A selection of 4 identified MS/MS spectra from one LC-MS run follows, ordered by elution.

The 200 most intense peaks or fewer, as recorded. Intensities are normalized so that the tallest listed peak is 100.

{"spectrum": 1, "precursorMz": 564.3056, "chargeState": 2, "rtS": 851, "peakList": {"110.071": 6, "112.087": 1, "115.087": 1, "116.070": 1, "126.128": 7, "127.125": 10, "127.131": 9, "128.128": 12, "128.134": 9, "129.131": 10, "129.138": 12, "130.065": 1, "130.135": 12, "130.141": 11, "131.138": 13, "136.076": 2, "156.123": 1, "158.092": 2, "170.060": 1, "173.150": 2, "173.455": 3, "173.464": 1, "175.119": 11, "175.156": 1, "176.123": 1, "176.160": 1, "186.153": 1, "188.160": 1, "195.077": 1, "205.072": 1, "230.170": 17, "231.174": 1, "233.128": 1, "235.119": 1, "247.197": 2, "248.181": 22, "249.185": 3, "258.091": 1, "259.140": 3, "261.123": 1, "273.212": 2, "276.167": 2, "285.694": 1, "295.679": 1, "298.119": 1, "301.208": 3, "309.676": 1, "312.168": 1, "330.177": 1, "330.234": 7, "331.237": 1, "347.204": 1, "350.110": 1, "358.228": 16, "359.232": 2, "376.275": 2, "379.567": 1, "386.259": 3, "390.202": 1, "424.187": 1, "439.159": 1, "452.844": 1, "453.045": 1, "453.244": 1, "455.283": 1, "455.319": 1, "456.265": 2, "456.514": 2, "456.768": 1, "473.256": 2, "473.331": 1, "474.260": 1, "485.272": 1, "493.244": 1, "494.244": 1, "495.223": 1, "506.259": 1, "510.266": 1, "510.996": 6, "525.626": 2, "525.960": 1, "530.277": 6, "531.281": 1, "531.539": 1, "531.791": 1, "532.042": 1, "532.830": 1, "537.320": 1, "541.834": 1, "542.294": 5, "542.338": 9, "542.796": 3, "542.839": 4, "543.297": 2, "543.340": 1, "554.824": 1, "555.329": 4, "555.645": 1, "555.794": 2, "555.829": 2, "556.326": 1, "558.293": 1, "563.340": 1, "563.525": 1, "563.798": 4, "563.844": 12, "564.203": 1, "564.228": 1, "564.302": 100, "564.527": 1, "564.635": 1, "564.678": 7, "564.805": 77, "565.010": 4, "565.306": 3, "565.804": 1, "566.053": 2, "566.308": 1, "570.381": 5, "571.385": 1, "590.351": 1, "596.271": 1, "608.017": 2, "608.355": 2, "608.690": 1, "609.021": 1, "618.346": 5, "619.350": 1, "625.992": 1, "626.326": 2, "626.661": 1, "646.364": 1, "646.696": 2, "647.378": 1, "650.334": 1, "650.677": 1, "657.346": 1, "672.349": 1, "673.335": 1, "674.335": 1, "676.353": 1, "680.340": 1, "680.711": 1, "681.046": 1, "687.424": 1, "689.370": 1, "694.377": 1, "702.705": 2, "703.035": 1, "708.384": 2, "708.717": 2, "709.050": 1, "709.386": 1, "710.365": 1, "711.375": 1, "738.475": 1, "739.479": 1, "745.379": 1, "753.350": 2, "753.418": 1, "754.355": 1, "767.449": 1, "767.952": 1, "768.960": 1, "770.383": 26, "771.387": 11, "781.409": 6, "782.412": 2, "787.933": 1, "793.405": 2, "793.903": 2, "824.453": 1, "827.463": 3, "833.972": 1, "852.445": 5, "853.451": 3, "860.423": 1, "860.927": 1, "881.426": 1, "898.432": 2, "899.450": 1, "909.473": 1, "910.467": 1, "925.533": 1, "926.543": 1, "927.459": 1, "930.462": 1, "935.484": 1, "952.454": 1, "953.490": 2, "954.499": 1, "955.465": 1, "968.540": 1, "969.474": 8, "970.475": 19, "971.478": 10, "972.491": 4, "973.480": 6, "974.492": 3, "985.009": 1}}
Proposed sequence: (tmt)-QPYYATR
P(correct): 99%
Precursor mass error: -0.7 ppm; Taxon: Homo sapiens; Residues the ladder does not order: none
Peak assignments: p++ 564.30, y6 770.38, intact tag 230.17, b1 358.23, reporter ion 131.14, reporter ion 130.14, reporter ion 128.13, reporter ion 129.14, y1 175.12, y6 13C 771.39, reporter ion 130.14, reporter ion 129.13, reporter ion 127.13, reporter ion 128.13, reporter ion 127.13, reporter ion 126.13, a1 330.23, b4 781.41, b5 852.45, b3 618.35, y2-NH3 259.14, b5 13C 853.45, immonium Y 136.08, y2 276.17, b6 953.49, b4 13C 782.41, y1-NH3 158.09, p-NH3++ 555.79, b1 13C 359.23, y6-NH3 753.35, intact tag 13C 231.17, b6 13C 954.50, immonium R-NH3 112.09, internal-PYY 424.19, y3 347.20, a3 590.35, b3 13C 619.35, a4 753.42, y5 673.34, y4 510.27, a1 13C 331.24, a5 824.45, y3-NH3 330.18, internal-PYYA 495.22, internal-PYYAT 596.27, y5 13C 674.34, y1 13C 176.12, b2 455.28, y6-NH3 13C 754.36, y4-NH3 493.24, b6-H2O 935.48

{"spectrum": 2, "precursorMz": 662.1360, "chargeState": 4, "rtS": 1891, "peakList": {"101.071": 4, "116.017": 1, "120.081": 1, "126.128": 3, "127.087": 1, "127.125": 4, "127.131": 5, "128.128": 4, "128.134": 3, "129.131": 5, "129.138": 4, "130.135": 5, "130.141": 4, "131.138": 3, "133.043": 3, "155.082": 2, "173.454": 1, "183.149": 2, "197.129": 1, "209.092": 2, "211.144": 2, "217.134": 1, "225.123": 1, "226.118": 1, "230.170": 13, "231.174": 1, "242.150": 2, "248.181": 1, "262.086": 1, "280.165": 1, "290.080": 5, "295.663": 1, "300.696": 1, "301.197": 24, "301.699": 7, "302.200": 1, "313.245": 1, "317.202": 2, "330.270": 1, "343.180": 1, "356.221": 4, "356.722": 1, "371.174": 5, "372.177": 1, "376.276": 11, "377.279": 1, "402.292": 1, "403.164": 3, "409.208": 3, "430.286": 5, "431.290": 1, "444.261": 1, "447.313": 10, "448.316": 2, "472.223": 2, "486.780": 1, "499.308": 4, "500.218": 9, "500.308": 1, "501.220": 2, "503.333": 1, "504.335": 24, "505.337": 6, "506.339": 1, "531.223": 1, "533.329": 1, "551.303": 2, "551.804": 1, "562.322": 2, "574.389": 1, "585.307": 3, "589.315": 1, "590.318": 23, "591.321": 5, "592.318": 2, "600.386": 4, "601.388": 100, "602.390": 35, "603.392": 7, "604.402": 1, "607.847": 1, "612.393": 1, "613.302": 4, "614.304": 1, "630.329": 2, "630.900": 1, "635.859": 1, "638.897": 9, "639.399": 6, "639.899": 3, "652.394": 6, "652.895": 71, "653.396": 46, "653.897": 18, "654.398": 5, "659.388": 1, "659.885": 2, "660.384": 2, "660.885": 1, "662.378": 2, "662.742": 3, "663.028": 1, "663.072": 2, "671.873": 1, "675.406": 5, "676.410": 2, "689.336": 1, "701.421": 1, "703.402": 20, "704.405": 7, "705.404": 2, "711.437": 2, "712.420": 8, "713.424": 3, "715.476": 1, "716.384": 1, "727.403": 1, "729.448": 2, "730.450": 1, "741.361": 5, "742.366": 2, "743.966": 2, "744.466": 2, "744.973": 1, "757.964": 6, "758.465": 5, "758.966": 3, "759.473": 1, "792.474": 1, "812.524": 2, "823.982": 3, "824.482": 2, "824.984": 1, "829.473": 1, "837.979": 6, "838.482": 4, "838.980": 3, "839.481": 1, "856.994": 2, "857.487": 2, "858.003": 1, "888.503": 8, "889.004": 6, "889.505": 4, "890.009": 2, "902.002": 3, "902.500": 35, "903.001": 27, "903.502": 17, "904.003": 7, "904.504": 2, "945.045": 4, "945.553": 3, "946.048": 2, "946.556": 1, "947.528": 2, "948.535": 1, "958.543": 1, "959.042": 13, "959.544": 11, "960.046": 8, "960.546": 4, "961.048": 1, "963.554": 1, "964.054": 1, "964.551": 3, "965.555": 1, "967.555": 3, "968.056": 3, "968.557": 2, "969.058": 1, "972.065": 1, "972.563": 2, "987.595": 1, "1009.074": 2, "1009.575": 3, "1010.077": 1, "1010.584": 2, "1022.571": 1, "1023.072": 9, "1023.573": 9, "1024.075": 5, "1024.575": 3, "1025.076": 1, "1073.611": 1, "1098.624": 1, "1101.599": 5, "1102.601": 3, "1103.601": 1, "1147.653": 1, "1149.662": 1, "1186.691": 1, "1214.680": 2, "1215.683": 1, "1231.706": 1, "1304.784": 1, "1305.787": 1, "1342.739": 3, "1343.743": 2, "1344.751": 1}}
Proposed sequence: (tmt)-SLC(cam)IPFK(tmt)PLC(cam)ELQPGAK(tmt)
P(correct): 99%
Precursor mass error: +3.6 ppm; Taxon: Homo sapiens; Residues the ladder does not order: P5-F6
Peak assignments: y4 601.39, b7++ 652.90, b7++ 13C 653.40, b11++ 902.50, internal-PFK(tmt) 602.39, b11++ 13C 903.00, y3 504.34, y4++ 301.20, b3 590.32, b4 703.40, b7++ 13C2 653.90, b11++ 13C2 903.50, b12++ 959.04, intact tag 230.17, b12++ 13C 959.54, y1 376.28, y2 447.31, internal-PLC(cam)E 500.22, b13++ 1023.07, b13++ 13C 1023.57, y5-NH3 712.42, b12++ 13C2 960.05, internal-PFK(tmt) 13C 603.39, b4 13C 704.41, y4++ 13C 301.70, b11++ 13C3 904.00, b9++ 757.96, b10++ 837.98, internal-FK(tmt) 505.34, b3 13C 591.32, b2 430.29, internal-C(cam)IP 371.17, internal-PLC(cam)ELQ 741.36, b7++ 13C3 654.40, reporter ion 129.13, b9++ 13C 758.47, b13++ 13C2 1024.08, internal-C(cam)E 290.08, reporter ion 130.14, reporter ion 127.13, a4 675.41, internal-PLC(cam)EL 613.30, reporter ion 129.14, reporter ion 128.13, reporter ion 130.14, b10++ 13C 838.48, immonium Q 101.07, reporter ion 127.13, b12++ 13C3 960.55, reporter ion 126.13, reporter ion 128.13, internal-LC(cam)E 403.16, reporter ion 131.14, y5-NH3 13C 713.42, b13++ 13C3 1024.58, b9++ 13C2 758.97, b10++ 13C2 838.98, immonium C(cam) 133.04, internal-IP 211.14, y5 729.45, b1 317.20, internal-IP-CO 183.15, a3 562.32, internal-PG 155.08, internal-PLC(cam)ELQ 13C 742.37, b4 13C2 705.40, b6 947.53, a4 13C 676.41, internal-PLC(cam)E 13C 501.22, y2 13C 448.32, internal-LQ 242.15, internal-PFK(tmt)PL 812.52, b3 13C2 592.32, y1 13C 377.28, b6 13C 948.54, b10-NH3++ 829.47, b7 1304.78, b10++ 13C3 839.48, y5 13C 730.45, internal-C(cam)ELQ 531.22, y4++ 13C2 302.20, immonium F 120.08, y13-NH3++ 13C 964.05, y13-NH3++ 963.55, internal-C(cam)E-CO 262.09, intact tag 13C 231.17, b2 13C 431.29, b8++ 701.42, internal-FK(tmt) 13C 506.34, internal-PLC(cam)EL 13C 614.30, internal-QP 226.12, internal-IPFK(tmt) 715.48, b7 13C 1305.79, b9++ 13C3 759.47, internal-PG-CO 127.09, internal-C(cam)IP 13C 372.18, y13++ 972.07, a2 402.29

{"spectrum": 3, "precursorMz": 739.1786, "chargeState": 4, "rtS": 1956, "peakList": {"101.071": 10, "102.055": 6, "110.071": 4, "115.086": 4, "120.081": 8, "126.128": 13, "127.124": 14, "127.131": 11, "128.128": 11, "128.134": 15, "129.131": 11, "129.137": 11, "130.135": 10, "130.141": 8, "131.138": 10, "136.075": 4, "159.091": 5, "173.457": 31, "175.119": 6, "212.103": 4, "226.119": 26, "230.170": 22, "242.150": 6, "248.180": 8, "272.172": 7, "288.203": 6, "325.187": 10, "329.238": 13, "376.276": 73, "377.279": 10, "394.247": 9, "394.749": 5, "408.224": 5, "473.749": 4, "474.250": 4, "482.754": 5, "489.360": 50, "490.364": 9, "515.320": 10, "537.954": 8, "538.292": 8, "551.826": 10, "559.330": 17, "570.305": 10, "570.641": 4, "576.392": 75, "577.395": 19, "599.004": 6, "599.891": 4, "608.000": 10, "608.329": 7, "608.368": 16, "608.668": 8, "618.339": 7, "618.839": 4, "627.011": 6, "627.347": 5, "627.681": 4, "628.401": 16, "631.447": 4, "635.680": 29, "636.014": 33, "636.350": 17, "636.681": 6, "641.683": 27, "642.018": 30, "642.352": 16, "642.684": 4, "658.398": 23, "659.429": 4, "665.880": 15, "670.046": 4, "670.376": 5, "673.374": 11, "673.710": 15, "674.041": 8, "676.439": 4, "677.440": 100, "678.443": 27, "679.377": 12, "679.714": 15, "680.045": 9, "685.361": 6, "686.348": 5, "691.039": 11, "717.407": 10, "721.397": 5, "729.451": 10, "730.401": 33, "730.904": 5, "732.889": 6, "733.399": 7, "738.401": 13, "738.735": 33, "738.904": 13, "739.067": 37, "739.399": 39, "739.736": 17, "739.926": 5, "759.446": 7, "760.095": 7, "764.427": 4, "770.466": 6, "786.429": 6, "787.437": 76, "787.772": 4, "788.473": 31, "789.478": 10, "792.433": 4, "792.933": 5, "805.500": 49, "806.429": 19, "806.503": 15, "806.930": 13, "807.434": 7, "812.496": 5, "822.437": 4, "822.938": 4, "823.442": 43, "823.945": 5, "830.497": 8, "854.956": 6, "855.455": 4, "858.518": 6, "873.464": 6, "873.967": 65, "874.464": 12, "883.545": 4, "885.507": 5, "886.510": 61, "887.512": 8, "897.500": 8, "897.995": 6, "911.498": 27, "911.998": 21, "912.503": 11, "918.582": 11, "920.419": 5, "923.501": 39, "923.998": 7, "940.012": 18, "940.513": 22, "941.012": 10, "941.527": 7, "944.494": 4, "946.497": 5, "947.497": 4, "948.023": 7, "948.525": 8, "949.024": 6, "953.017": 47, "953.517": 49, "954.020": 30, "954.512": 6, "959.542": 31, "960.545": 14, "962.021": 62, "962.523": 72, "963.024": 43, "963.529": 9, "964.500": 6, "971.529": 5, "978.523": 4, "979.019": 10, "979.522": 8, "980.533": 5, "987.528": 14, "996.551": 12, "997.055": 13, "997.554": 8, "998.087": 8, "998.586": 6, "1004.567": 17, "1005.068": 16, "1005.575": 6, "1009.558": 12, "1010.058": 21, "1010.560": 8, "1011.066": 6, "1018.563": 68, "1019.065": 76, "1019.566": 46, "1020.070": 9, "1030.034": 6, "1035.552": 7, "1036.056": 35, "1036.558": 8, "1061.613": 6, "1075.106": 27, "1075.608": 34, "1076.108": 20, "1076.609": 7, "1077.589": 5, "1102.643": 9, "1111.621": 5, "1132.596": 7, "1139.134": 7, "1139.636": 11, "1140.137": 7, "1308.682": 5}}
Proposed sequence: (tmt)-VWITTEPHDRFPITLLQTSLK(tmt)
P(correct): 99%
Precursor mass error: +0.4 ppm; Taxon: Homo sapiens; Residues the ladder does not order: P7-D9
Peak assignments: y4 677.44, b15++ 13C 1019.07, y3 576.39, y1 376.28, b14++ 13C 962.52, b15++ 1018.56, b14++ 962.02, y2 489.36, y5 805.50, b14-H2O++ 13C 953.52, b14-H2O++ 953.02, b15++ 13C2 1019.57, b14++ 13C2 963.02, b16++ 13C 1075.61, y5-NH3 788.47, b6 959.54, b14+++ 13C 642.02, b14-H2O++ 13C2 954.02, b14+++ 641.68, b16++ 1075.11, b13++ 911.50, y4 13C 678.44, intact tag 230.17, b15-NH3++ 1010.06, b13++ 13C 912.00, b16++ 13C2 1076.11, b11++ 806.43, y3 13C 577.40, b14+++ 13C2 642.35, b3 628.40, reporter ion 128.13, b15+++ 13C 679.71, y5 13C 806.50, reporter ion 127.12, b6 13C 960.55, reporter ion 126.13, b11++ 13C 806.93, b1 329.24, b15-H2O++ 1009.56, b15+++ 679.38, y6 918.58, reporter ion 127.13, reporter ion 129.14, b13++ 13C2 912.50, reporter ion 128.13, b17++ 13C 1139.64, reporter ion 129.13, y1 13C 377.28, immonium Q 101.07, b13+++ 608.00, reporter ion 131.14, b2 515.32, b4 729.45, reporter ion 130.14, y5-NH3 13C 789.48, b12+++ 570.31, b15+++ 13C2 680.05, y2 13C 490.36, b15++ 13C3 1020.07, y5-H2O++ 394.25, b14++ 13C3 963.53, reporter ion 130.14, y15++ 998.09, b15-NH3++ 13C 1010.56, b5 830.50, immonium F 120.08, b11+++ 13C 538.29, b13+++ 13C2 608.67, b11+++ 537.95, b16++ 13C3 1076.61, b13+++ 13C 608.33, b11++ 13C2 807.43, b17++ 13C2 1140.14, b17++ 1139.13, y15++ 13C 998.59, internal-LQ 242.15, b15-NH3++ 13C2 1011.07, b10++ 732.89, b12++ 854.96, immonium E 102.06, b9 1308.68, immonium W 159.09, y5-H2O++ 13C 394.75, b12++ 13C 855.46, b12+++ 13C 570.64, y4-H2O 659.43, immonium H 110.07, b14+++ 13C3 642.68

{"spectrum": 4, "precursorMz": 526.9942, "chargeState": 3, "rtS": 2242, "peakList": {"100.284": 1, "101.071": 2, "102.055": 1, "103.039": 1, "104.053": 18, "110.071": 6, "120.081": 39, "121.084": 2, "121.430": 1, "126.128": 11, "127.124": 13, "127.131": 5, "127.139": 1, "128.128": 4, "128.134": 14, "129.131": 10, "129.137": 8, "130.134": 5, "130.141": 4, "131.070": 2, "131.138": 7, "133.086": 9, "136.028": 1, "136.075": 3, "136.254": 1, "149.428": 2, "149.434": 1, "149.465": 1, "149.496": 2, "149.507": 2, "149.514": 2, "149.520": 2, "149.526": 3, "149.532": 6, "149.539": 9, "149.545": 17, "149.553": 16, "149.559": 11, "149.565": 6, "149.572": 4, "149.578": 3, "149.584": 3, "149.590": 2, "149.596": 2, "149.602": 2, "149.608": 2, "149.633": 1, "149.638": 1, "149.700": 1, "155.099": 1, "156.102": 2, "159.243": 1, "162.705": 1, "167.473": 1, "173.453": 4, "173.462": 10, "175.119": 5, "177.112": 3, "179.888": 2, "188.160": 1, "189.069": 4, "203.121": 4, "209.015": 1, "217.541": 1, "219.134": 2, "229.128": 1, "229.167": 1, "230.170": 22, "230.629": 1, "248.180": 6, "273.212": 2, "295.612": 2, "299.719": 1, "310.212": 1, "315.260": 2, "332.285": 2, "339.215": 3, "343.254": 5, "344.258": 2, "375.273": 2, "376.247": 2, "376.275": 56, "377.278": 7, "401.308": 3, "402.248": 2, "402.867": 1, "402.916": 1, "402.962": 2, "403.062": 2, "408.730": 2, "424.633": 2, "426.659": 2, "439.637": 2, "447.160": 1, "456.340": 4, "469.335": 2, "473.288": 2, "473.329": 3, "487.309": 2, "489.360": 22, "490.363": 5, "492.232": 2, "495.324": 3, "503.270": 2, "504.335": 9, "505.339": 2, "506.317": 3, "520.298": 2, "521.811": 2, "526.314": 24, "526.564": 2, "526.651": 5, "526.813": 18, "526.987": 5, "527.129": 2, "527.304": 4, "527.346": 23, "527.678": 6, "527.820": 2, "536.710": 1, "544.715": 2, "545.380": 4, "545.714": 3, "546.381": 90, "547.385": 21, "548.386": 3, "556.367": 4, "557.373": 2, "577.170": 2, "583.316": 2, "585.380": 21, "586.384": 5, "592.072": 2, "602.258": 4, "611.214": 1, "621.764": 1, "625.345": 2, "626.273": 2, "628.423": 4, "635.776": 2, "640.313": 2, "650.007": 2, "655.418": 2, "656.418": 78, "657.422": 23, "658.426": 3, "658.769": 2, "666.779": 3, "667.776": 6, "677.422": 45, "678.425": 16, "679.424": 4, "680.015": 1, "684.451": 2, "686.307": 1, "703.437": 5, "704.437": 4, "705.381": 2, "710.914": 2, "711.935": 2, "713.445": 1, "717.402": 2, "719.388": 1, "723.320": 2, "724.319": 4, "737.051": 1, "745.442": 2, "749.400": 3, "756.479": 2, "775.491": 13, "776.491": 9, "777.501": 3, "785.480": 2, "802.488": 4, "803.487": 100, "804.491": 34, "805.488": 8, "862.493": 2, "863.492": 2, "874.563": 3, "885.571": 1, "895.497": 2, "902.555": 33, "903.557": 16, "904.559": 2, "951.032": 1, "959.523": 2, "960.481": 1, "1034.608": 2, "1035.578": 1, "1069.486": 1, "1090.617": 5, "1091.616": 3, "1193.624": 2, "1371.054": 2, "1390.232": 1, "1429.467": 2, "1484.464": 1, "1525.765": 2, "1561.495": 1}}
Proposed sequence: (tmt)-ILEAFVMGLK(tmt)
P(correct): 99%
Precursor mass error: -0.8 ppm; Taxon: Homo sapiens; Residues the ladder does not order: none
Peak assignments: b5 803.49, y3 546.38, b4 656.42, y1 376.28, y4 677.42, immonium F 120.08, b5 13C 804.49, b6 902.56, b4 13C 657.42, y2 489.36, intact tag 230.17, b3 585.38, y3 13C 547.39, immonium M 104.05, b6 13C 903.56, y4 13C 678.43, reporter ion 128.13, reporter ion 127.12, a5 775.49, reporter ion 126.13, reporter ion 129.13, a5 13C 776.49, reporter ion 129.14, b5 13C2 805.49, reporter ion 131.14, y1 13C 377.28, b1 343.25, reporter ion 127.13, b3 13C 586.38, reporter ion 130.13, y2 13C 490.36, b8 1090.62, reporter ion 130.14, internal-MG 189.07, reporter ion 128.13, a4 628.42, y4 13C2 679.42, b2 456.34, a5 13C2 777.50, b4 13C2 658.43, y3 13C2 548.39, a6 874.56, y4++ 339.22, b8 13C 1091.62, a1 315.26, b6 13C2 904.56, immonium F 13C 121.08, b1 13C 344.26, b5-H2O 785.48, immonium E 102.06, reporter ion 127.14

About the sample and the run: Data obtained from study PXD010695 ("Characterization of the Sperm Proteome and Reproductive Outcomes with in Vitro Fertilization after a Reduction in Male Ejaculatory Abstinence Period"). The sample analysed here came from Homo sapiens. Conditions of this sample: material: sperm from semen; clinical group: normal. The protease here was trypsin. The instrument in this experiment was Orbitrap Fusion; ions were fragmented by HCD.